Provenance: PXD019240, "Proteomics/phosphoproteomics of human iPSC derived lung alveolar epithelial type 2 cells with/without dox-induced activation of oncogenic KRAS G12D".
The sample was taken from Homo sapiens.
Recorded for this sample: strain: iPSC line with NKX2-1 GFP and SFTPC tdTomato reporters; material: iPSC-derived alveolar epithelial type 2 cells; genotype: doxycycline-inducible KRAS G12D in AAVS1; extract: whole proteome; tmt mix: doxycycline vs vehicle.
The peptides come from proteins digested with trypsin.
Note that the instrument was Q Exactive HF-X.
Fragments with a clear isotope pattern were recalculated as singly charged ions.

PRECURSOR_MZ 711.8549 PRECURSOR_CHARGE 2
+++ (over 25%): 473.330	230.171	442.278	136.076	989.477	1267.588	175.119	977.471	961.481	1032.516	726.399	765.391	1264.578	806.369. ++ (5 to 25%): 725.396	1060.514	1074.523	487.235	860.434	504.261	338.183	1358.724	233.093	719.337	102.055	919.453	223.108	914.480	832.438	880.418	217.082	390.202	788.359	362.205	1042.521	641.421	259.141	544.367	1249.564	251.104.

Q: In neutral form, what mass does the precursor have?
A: The value is 1421.695 Da, the product of (m/z − 1.00728) and 2.

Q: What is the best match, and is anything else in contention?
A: (tmt)-C(cam)SNQSLPMTR
Est. probability: 99%
Lower-ranked matches: none found

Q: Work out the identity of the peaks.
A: 175.119 is y1; 230.171 is tag ion; 259.141 is y2-NH3; 362.205 is a1; 390.202 is b1; 487.235 is y4-NH3; 504.261 is y4; 719.337 is b4; 788.359 is b5-H2O; 806.369 is b5; 832.438 is y7; 919.453 is b6

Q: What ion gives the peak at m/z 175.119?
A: The ion observed at m/z 175.119 is y1. It represents the last residue (R), charge 1+.

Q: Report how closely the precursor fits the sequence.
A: Calc. m/z 711.8552, error -0.4 ppm.